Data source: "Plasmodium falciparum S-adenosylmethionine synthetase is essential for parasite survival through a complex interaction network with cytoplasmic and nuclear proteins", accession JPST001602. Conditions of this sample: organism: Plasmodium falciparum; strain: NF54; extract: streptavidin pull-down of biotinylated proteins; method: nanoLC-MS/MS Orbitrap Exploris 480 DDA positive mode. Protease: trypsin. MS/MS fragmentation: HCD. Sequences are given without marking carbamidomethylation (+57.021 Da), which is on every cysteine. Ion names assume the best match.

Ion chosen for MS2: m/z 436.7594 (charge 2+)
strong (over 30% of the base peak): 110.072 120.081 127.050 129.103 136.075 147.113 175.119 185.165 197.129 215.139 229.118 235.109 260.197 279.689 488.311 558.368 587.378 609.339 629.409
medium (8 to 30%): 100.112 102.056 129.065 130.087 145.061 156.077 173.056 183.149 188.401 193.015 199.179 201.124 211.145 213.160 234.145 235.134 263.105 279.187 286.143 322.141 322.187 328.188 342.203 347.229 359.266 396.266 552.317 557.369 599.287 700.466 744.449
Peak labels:
ion	m/z
y1+	147.113
y2+	260.197
y3+	359.266
y4+	488.311
y5+	587.378
y6+	700.466
b2+	173.056
b3+	286.143
y1-H2O+	129.103
y1-NH3+	130.087
a2+	145.061
internal DLV	328.188
internal LVE	342.203
immonium E	102.056
Suggested sequence: GDLVEVIK (99%)
Mods: none
Molecular formula: C39H69N9O13
Precursor error: +3.2 ppm
Cleavages seen: 6 of 7
Neutral mass: 871.504 Da
Residues whose order the peaks leave open: G1-D2